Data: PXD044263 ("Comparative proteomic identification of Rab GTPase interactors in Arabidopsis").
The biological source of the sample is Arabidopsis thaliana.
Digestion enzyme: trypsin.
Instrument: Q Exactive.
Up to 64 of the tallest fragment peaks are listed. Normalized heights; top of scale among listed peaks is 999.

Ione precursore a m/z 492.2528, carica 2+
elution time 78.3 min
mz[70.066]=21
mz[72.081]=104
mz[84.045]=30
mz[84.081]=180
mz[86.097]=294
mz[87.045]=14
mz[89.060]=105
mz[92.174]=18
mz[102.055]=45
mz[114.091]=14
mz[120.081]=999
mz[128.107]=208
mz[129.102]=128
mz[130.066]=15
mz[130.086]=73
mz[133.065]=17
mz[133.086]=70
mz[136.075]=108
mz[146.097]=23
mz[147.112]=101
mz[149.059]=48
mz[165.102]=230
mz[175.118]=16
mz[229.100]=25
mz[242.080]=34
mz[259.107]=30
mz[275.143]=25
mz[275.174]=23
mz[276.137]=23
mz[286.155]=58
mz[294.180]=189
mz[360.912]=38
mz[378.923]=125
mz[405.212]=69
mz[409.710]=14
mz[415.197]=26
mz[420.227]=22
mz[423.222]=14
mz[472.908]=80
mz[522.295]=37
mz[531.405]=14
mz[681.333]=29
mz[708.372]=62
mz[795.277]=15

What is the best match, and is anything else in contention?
{"FQWVEFK": "confident, 99%"}

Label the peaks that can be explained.
147.112,y1 +K
294.180,y2 +F
423.222,y3 +E
522.295,y4 +V
708.372,y5 +W
276.137,b2 +FQ
129.102,y1-H2O
130.086,y1-NH3
405.212,y3-H2O
409.710,y6-H2O(2+)
259.107,b2-NH3
286.155,internal WV
415.197,internal WVE
72.081,immonium V
84.045,immonium E-H2O
84.081,immonium K-NH3
102.055,immonium E
120.081,immonium F

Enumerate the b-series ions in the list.
b2.